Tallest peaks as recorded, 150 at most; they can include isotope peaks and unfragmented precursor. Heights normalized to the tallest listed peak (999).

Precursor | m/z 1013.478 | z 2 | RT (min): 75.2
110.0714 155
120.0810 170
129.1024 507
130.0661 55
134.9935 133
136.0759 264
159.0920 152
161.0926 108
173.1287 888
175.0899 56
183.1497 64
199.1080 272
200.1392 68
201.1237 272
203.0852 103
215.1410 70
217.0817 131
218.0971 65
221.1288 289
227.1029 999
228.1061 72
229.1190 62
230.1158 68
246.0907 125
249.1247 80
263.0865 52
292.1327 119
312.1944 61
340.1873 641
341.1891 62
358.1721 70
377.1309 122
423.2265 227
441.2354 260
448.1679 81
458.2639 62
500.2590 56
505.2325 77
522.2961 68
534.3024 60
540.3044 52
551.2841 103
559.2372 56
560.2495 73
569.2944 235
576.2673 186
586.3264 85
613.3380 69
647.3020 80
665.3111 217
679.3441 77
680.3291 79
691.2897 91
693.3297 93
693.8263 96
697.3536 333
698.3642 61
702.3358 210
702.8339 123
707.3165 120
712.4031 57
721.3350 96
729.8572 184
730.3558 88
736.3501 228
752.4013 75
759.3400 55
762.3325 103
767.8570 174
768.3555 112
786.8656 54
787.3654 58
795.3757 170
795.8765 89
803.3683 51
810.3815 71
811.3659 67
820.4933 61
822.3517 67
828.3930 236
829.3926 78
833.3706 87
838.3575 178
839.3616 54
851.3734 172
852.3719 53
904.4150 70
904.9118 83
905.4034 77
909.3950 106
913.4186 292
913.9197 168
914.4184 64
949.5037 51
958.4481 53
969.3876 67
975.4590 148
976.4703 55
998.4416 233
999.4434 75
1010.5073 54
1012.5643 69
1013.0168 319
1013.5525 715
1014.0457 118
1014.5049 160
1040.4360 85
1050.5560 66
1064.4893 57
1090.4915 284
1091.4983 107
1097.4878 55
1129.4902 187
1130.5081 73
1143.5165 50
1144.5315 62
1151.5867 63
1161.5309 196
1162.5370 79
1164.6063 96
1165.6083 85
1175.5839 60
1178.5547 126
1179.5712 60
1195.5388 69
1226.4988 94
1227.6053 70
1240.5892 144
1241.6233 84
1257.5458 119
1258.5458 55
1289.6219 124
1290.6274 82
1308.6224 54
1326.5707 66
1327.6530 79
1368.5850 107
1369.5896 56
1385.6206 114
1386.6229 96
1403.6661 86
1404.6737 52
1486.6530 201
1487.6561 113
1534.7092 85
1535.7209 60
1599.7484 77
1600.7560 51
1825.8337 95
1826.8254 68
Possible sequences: {"TVPELTQQMFDAKNMMAA": 0.99}
Explained intensity: 34%
Stretches of unproven order: T1-V2, P3-E4, K13-M15
Labelled peaks: immonium F 120.0810; y2 161.0926; a2 173.1287; b2 201.1237; y3 292.1327; int(PEL) 340.1873; int(PEL) iso1 341.1891; int(TQQ) 358.1721; int(NMM) 377.1309; int(PELT) 441.2354; int(NMMA) 448.1679; b5-H2O 522.2961; b5 540.3044; int(PELTQ) 569.2944; y6 665.3111; int(PELTQQ) 697.3536; y7 736.3501; y8-H2O 833.3706; y8 851.3734; y8 iso1 852.3719; y16-H2O(2+) 904.4150; y16-H2O(2+) iso1 904.9118; y16(2+) 913.4186; y16(2+) iso1 913.9197; y16(2+) iso2 914.4184; y9 998.4416; y9 iso1 999.4434; b9-H2O 1010.5073; y10 1129.4902; b10 1175.5839; y11 1257.5458; y11 iso1 1258.5458; y12-NH3 1368.5850; y12-NH3 iso1 1369.5896; y12 1385.6206; y12 iso1 1386.6229; y13 1486.6530; y13 iso1 1487.6561; y14 1599.7484; y14 iso1 1600.7560; y16 1825.8337; y16 iso1 1826.8254

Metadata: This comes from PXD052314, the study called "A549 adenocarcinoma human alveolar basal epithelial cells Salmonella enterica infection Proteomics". The study covers Escherichia coli and Homo sapiens. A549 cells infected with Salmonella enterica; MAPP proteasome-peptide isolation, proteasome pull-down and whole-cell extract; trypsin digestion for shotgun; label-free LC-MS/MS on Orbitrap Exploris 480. Recorded for this sample: strain: A549; material: cells. Measurement was carried out with no protease digestion. Peptides were fragmented with HCD and the spectra were recorded on Orbitrap Exploris 480.